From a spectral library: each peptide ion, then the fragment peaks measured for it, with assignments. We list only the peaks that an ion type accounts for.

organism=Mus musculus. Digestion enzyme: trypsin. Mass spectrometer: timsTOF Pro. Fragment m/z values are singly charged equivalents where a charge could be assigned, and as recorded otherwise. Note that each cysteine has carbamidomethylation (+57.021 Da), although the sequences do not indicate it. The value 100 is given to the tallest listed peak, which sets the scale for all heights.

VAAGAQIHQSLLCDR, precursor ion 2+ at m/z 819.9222
370.205 6 b5
498.268 4 b6
563.259 6 y4
611.353 7 b7
670.841 4 y11++
770.386 7 y14++
876.477 3 b9
891.431 18 y7
1028.489 39 y8
1076.593 4 b11
1124.560 2 y9-NH3
1269.637 15 y10
1638.838 100 prec
P(correct): 99%

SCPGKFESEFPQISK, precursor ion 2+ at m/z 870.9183
572.331 5 y5
677.308 2 b6
754.343 2 b13++
806.346 2 b7
861.913 3 prec-H2O++
1022.436 1 b9
1169.499 3 b10
1211.605 2 y10
1493.762 28 y13
1740.831 100 prec
P(correct): 99%